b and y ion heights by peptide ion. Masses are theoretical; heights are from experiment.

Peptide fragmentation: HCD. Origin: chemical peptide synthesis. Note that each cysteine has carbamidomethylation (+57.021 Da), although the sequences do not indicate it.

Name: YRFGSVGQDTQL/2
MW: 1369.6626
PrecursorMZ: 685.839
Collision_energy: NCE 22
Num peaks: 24
132.10 2 y1
260.16 27 y2
320.17 19 b2
361.21 12 y3
448.22 2 b8^2
467.24 3 b3
476.24 8 y4
505.74 10 b9^2
524.26 5 b4
556.26 33 b10^2
604.29 3 y5
611.29 62 b5
620.29 100 b11^2
661.32 17 y6
710.36 45 b6
760.38 7 y7
767.38 10 b7
847.42 3 y8
895.44 32 b8
904.44 2 y9
1010.47 30 b9
1051.51 14 y10
1111.52 43 b10
1239.58 7 b11

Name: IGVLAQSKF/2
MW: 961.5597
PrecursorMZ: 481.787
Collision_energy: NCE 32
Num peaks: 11
166.09 100 y1
171.11 46 b2
270.18 42 b3
294.18 20 y2
381.21 32 y3
509.27 18 y4
580.31 56 y5
669.39 10 b7
693.39 51 y6
792.46 19 y7
849.48 60 y8

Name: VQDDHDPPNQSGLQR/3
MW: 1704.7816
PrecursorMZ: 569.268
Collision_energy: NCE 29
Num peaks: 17
175.12 9 y1
228.13 25 b2
355.64 8 b6^2
404.17 11 b7^2
450.24 14 y8^2
473.28 59 y4
498.76 75 y9^2
509.71 8 b9^2
560.32 100 y5
688.37 48 y6
710.27 47 b6
739.83 47 y13^2
802.42 19 y7
803.86 25 y14^2
807.33 27 b7
996.52 52 y9
1018.42 9 b9